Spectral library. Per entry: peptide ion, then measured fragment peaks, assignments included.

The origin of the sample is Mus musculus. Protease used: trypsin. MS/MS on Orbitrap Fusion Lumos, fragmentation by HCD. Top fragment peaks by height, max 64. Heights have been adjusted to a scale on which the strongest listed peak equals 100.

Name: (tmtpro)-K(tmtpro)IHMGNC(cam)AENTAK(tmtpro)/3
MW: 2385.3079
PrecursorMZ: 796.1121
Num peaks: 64
102.055 11 imm(E)
136.076 41
147.076 10
175.119 19
178.053 10
178.260 100
210.025 25
230.171 45
232.177 12
240.098 28
241.082 19
258.109 22
265.119 10
293.114 24
305.214 24 intact tag
322.241 11
348.257 13
358.140 11
386.135 11
388.289 18
403.162 25
422.156 13
425.805 9 b2++
451.320 68 y1
480.339 16
482.272 16
494.332 46 b3++
499.299 16
522.357 68 y2
548.302 23
559.855 19 b4++
623.406 19 y3
645.383 10 b6++
647.367 10
651.398 27
679.898 15
711.404 14
737.448 17 y4
737.516 10 b1
760.916 12 b8++
782.439 25
783.446 27
790.437 11 precursor-NH3+++
810.429 10
825.440 16 b9++
867.457 16
882.464 13 b10++
912.484 12
937.527 11 y6
946.483 9
987.656 14 b3
1040.522 11
1043.570 32
1044.559 13
1079.078 11
1107.592 12
1113.595 22
1116.104 21
1268.616 11 y9
1430.714 12
1431.727 28
1433.739 34
1434.732 35
1436.728 31
ID confidence: 0.99

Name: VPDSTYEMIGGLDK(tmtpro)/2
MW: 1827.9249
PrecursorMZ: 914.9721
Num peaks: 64
136.076 8 imm(Y)
158.964 6
169.134 5 a2
178.248 5
178.254 14
178.264 59
185.092 6 int. PD-CO
193.143 4
197.129 5 b2
213.087 23 int. PD
230.171 15
233.181 6
237.124 6
281.865 5
282.109 13 int. PDS-H2O
286.103 6
293.114 15 int. YE
300.119 21 int. PDS
304.219 5
305.215 19 intact tag
321.512 5
323.225 9
348.258 13
348.532 4
355.159 5
358.413 6
365.147 11
380.528 4
381.175 5 b4-H2O
383.157 22
388.288 13
394.161 5 int. TYE
401.166 8 int. PDST
427.909 5
451.321 64 y1
457.968 5
464.215 6
482.227 7 b5-H2O
500.236 5 b5
518.227 7
536.235 8
546.219 10
564.232 7 int. PDSTY
566.346 20 y2
643.465 5
663.313 5
675.262 15
679.436 7 y3
693.276 25 int. PDSTYE
736.452 24 y4
756.325 7
774.336 5 b7-H2O
792.343 13 b7
792.470 6
793.475 100 y5
824.314 11
842.273 5
906.562 35 y6
923.380 6 b8
1037.597 22 y7
1166.646 13 y8
1314.404 5
1329.707 13 y9
1563.122 6
ID confidence: 0.99

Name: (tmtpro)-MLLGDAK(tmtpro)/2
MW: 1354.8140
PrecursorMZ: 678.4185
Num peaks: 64
101.071 8
102.055 9
110.071 17
120.081 29
136.076 27
175.119 16
178.259 23
210.025 12
226.119 9
230.171 53
274.104 10
301.186 11
305.215 38 intact tag
323.226 21
345.141 18
376.252 36
388.288 20
404.282 11
408.260 12 a1
418.299 9
436.255 38 b1
451.321 74 y1
475.320 8
486.788 15
501.286 8
508.342 10
512.975 8
515.317 10
522.358 53 y2
549.340 34 b2
579.344 29
580.364 27
601.364 47
611.352 9
635.887 29
662.424 27 b3
664.403 9
672.703 13
685.913 10
686.411 57
694.408 35 y4
700.433 26
720.935 9
768.428 22
768.959 16
784.415 16
785.418 25
807.493 14 y5
817.484 16
834.473 44 b5
842.485 9
898.497 8
905.509 16 b6
920.578 18 y6
921.437 11
922.431 16
940.458 9
946.539 13
1126.662 13
1183.681 10
1198.699 23
1199.706 35
1200.709 57
1201.705 100
ID confidence: 0.98

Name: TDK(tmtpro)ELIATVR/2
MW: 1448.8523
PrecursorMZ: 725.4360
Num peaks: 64
110.071 6
116.070 4
143.636 3
143.747 3
173.128 3
175.119 35 y1
178.053 6
178.255 11
178.265 21
201.123 4
210.025 16
230.170 26
232.177 4
257.159 4 y2-NH3
261.597 3
274.188 6 y2
299.063 5
305.214 12 intact tag
323.225 49
365.228 4
381.213 4
381.251 4
388.287 6
389.717 4
432.262 5
437.254 4 b5-H2O++
446.272 7 y4
451.320 6
548.375 5
559.355 5 y5
613.845 6
617.396 24 y8++
649.390 6 b3
661.352 8
672.442 16 y6
677.375 4 int. DK(tmtpro)E
703.422 17
704.065 4
716.432 4 precursor-H2O++
734.386 4
778.428 12 b4
848.473 5
863.521 5 a5
891.517 16 b5
921.995 3
1004.607 7 b6
1060.613 9
1075.636 6 b7
1076.658 17
1077.667 21
1105.671 3
1145.647 4
1176.682 6 b8
1220.689 15
1248.708 7
1249.710 9
1274.715 6
1275.720 12
1277.738 13
1289.731 26
1291.727 10
1292.735 79
1293.740 100
1320.732 8
ID confidence: 0.99